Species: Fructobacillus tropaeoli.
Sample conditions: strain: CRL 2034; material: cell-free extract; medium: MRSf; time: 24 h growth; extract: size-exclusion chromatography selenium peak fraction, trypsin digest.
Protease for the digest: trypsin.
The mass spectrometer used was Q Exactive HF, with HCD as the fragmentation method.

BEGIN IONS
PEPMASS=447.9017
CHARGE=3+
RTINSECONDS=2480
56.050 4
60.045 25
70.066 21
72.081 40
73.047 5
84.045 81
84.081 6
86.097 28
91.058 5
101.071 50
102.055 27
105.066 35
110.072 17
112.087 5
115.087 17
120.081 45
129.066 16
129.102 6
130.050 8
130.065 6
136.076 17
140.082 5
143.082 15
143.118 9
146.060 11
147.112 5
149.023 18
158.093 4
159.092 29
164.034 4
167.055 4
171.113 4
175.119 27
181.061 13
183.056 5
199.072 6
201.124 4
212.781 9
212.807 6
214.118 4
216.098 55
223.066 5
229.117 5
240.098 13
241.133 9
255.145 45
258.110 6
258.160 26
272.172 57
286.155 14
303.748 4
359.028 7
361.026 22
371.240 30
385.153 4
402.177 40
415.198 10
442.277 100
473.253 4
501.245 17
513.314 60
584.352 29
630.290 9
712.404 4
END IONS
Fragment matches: 175.119 y1; 272.172 y2; 371.240 y3; 442.277 y4; 513.314 y5; 584.352 y6; 712.404 y7; 216.098 b2; 402.177 b3; 501.245 b4; 630.290 b5; 158.093 y1-NH3; 255.145 y2-NH3; 199.072 b2-NH3; 385.153 b3-NH3; 60.045 a1; 473.253 a4; 115.087 int AA-CO; 143.082 int AA; 143.118 int AV-CO; 171.113 int AV; 201.124 int VE-CO; 214.118 int AAA; 229.117 int VE; 240.098 int EQ-H2O; 258.110 int EQ; 258.160 int WV-CO; 286.155 int WV; 415.198 int WVE; 70.066 P immonium; 72.081 V immonium; 84.045 E-H2O immonium; 101.071 Q immonium; 102.055 E immonium; 112.087 R-NH3 immonium; 159.092 W immonium
Peptide: SQWVEQAAAVPR (0.99)
Modified residues: none; From protein: D-alanine--D-alanyl carrier protein ligase (dltA, A0ABN9YRP7); Position in protein: 423-434; Taxon: Fructobacillus tropaeoli; Observed mass: 1340.683 Da; Residues whose order the peaks leave open: S1-Q2